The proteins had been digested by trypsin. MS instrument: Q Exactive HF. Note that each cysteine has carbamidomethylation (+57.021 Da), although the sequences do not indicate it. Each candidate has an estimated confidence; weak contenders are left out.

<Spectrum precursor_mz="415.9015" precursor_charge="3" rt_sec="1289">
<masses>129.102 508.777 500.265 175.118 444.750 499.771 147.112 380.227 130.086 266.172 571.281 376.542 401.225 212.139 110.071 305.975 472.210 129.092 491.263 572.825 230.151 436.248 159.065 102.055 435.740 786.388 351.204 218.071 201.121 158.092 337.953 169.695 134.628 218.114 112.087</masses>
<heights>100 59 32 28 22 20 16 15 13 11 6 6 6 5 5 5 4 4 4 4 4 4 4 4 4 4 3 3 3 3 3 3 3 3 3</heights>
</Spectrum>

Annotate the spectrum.
175.12  y1 +R
266.17  y4++ +ISR
380.23  y6++ +VE
444.75  y7++ +E
508.78  y8++ +Q
572.83  y9++ +K
230.15  b2 +TK
158.09  y1-NH3
401.23  y3-NH3
435.74  y7-H2O++
499.77  y8-H2O++
500.27  y8-NH3++
212.14  b2-H2O
201.12  int IS
102.06  imm(E)
112.09  imm(R-NH3)

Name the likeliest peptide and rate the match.
TKQEVEISRR
Confidence: 0.99

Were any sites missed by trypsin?
The chain stayed uncut after K2 and R9, which makes 2.

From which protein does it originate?
Ubiquitin carboxyl-terminal hydrolase 10 (USP10, Q14694), residues 663 to 672.

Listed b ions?
b2.

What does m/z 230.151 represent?
It is b2 at m/z 230.151: the first 2 residues (TK), charge 1+.